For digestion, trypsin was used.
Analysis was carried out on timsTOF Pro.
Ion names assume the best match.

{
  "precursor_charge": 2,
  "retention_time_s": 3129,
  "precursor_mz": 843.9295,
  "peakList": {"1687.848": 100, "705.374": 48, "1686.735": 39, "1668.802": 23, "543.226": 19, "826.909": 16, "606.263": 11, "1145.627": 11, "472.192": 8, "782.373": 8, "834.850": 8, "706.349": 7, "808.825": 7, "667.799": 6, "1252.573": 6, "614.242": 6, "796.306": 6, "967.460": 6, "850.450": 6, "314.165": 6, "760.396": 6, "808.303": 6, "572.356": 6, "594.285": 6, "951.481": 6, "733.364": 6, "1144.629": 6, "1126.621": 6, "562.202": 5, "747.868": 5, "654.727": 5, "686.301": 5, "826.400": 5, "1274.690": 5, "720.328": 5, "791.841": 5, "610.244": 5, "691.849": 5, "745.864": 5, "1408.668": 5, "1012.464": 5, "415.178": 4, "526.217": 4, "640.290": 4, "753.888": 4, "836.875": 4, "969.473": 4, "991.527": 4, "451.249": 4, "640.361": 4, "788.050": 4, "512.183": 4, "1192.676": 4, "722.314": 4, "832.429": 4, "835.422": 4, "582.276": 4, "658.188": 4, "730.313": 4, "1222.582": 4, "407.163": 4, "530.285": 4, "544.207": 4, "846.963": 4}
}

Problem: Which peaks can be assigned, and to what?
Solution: 1144.629 y10, 705.374 y13 2+, 415.178 b3, 472.192 b4, 543.226 b5, 640.290 b6, 967.460 b9, 1252.573 b12, 832.429 y7-NH3, 1126.621 y10-H2O, 753.888 y14-NH3 2+, 722.314 b7-NH3, 747.868 b14-H2O 2+, 835.422 p-NH3 2+

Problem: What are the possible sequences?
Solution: YNHGAPVVEGEVFLR, probability 99%